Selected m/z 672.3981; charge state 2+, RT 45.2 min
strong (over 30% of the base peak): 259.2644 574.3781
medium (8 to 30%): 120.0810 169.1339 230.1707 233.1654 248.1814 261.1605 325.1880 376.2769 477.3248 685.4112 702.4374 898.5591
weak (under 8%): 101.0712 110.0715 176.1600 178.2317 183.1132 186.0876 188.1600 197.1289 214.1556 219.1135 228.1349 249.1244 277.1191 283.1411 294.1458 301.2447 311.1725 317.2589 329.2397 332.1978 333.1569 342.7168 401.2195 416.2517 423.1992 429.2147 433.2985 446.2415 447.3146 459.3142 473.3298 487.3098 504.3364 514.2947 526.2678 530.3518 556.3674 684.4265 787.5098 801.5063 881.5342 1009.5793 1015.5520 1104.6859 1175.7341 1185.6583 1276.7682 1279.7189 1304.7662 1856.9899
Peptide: LFANPVQPTK[TMT6plex]
Probability: 99%
PTMs: a TMT 6/10/11-plex tag on K10; Elemental formula: C60[13C]4H103N14[15N]O16; Matched intensity: 58%; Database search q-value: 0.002; Residues whose order the peaks leave open: L1-F2
Labelled peaks:
* 574.3781 = y3
* 230.1707 = cleaved tag
* 376.2769 = y1
* 685.4112 = y4-NH3
* 233.1654 = a2
* 261.1605 = b2
* 898.5591 = y6
* 169.1339 = internal PV-CO
* 477.3248 = y2
* 120.0810 = immonium F
* 325.1880 = internal PVQ
* 702.4374 = y4
* 197.1289 = internal PV
* 684.4265 = y4-H2O
* 332.1978 = b3
* 801.5063 = y5
* 333.1569 = internal FAN
* 556.3674 = y3-H2O
* 311.1725 = internal NPV
* 186.0876 = internal AN
* 101.0712 = immonium Q
* 219.1135 = internal FA
* 429.2147 = b4-NH3
* 446.2415 = b4
* 526.2678 = b5-NH3
* 283.1411 = internal ANP
* 228.1349 = internal VQ
* 881.5342 = y6-NH3
* 459.3142 = y2-H2O

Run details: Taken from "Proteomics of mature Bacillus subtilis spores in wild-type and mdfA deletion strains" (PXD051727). The sample analysed here came from Bacillus subtilis PY79. The sample: strain: PY79; material: mature spores; extract: high pH reversed-phase peptide fraction; fraction: 5. Proteins were digested with trypsin. The measurements were made on Orbitrap Fusion.